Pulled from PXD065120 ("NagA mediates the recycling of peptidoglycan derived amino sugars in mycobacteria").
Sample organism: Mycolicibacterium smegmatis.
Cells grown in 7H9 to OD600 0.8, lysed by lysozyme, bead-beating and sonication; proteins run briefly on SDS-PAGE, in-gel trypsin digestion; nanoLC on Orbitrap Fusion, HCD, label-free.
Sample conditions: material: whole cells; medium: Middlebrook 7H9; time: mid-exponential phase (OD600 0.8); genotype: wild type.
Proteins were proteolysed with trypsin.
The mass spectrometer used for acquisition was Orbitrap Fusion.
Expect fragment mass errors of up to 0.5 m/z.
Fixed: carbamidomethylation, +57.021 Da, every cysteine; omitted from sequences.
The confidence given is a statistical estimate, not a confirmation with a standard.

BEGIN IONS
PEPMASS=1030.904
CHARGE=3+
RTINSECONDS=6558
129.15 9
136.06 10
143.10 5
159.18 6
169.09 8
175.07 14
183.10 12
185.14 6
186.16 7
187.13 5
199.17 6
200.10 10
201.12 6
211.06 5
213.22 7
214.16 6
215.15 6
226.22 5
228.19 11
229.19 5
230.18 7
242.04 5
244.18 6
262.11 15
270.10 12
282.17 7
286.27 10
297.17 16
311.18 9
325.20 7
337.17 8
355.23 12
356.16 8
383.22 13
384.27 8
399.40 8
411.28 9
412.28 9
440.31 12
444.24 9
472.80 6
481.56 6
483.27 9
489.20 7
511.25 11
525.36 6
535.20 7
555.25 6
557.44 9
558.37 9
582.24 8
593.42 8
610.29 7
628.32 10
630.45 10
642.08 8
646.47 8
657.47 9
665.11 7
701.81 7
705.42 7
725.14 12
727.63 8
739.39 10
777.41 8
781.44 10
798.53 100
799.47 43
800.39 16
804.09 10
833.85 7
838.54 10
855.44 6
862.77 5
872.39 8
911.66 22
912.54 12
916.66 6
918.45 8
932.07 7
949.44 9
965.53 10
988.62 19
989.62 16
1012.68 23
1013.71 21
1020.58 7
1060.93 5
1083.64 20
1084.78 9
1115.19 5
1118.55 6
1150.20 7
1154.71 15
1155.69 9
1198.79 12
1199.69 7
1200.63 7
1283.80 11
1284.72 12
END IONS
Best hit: FNVPAQFLAPIPDGIGAVEAATIPAAALTVR
Match probability: 0.99
Formula: C143H228N36O40
Explained intensity: 37%
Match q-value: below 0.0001
Neutral mass: 3089.690 Da
Residues the ladder does not order: F1-N2, V3-Q6, F7-A9, P10-I11, P12-G16, A17-V18, P24-A25, A26-V30
Marked peaks: 175.07 y1 | 244.18 b2-H2O | 262.11 b2 | 440.31 b4-H2O | 511.25 b5-H2O | 630.45 y6 | 657.47 b6 | 727.63 y15 2+ | 798.53 y8 | 799.47 y8 iso1 | 911.66 y9 | 912.54 y9 iso1 | 988.62 b9 | 1012.68 y10 | 1083.64 y11 | 1084.78 y11 iso1 | 1154.71 y12 | 1155.69 y12 iso1 | 1198.79 b11 | 1199.69 b11 iso1 | 1283.80 y13